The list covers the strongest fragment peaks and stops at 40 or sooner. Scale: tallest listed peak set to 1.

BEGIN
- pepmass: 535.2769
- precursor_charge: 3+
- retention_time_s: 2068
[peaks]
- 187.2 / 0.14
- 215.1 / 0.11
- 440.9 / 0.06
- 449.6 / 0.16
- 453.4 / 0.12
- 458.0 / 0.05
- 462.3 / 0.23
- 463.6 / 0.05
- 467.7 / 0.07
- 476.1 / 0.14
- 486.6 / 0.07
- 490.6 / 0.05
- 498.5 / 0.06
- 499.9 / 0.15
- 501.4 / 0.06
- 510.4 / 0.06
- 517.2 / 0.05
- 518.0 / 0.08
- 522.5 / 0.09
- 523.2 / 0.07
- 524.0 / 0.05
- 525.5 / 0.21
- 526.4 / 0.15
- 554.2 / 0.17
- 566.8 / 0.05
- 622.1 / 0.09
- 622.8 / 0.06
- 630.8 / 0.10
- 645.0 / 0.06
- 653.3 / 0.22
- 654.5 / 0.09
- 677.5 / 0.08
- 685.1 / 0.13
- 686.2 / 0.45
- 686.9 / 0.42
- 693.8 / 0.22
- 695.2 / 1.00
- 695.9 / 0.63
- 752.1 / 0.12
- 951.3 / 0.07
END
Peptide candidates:
  TLEQHDNIVTHYK[Label:13C(6)] (confidence 99%)
Modified residues: a heavy SILAC label on K13
Chemical formula: C64[13C]6H108N20O23
Share of listed intensity explained: 46%
Protein match: General vesicular transport factor p115 (Uso1, Q9Z1Z0)
Residues: 644-656
Measured neutral mass: 1602.809 Da
What each peak is:
187.2  a2
215.1  b2
440.9  y7²⁺
453.4  y3
476.1  b8²⁺
498.5  y8²⁺
554.2  y4
566.8  y9²⁺
630.8  y10²⁺
645.0  b11²⁺
653.3  y5
686.2  y11-H2O²⁺
695.2  y11²⁺
752.1  y12²⁺
951.3  b8

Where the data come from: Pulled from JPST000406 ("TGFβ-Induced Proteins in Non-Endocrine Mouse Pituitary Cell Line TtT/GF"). The sample is from Mus musculus. TtT/GF cells SILAC-labelled (light Arg/Lys vs 13C6 Arg/Lys); vehicle (light) mixed with TGFβ or SB431542 (heavy) samples; proteins fractionated into about 24 fractions; LC-MS/MS on LTQ Orbitrap. The peptides come from proteins digested with trypsin. Instrument used: LTQ Orbitrap. Fragment masses are of low resolution, good to about 0.5 m/z.